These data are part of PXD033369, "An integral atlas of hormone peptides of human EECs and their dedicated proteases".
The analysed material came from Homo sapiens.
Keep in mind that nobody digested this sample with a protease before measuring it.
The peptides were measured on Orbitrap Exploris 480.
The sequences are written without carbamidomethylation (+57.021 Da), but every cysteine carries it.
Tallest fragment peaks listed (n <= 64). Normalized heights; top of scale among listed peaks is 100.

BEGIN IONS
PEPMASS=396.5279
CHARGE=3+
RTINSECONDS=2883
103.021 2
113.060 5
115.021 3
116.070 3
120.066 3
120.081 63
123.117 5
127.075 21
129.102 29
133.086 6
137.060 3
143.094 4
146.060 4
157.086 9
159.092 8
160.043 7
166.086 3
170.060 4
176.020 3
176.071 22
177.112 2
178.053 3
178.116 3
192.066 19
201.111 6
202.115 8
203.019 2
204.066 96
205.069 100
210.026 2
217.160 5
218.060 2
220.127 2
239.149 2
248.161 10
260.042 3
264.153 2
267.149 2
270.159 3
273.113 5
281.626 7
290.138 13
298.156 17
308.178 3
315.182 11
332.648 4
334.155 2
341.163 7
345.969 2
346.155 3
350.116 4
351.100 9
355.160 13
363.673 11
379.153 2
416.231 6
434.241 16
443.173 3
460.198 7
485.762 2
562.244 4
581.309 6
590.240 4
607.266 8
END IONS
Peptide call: GCKNFFWKT
Certainty: high
Chemical formula: C56H78N14O13S | Monoisotopic mass: 1186.5593 Da | Matched intensity: 22% | Protein match: Somatostatin (SST, P61278) | Location: 104-112 | Species: Homo sapiens | Order not fixed by the main ion series: G1-C2
Explained peaks:
120.08  imm(F)
434.24  y_3
248.16  y_2
159.09  imm(W)
607.27  b_5
460.20  b_4
581.31  y_4
416.23  y_3-H2O
590.24  b_5-NH3
443.17  b_4-NH3
346.16  b_3
120.07  y_1
116.07  y_2-NH3²⁺
485.76  y_7²⁺
218.06  b_2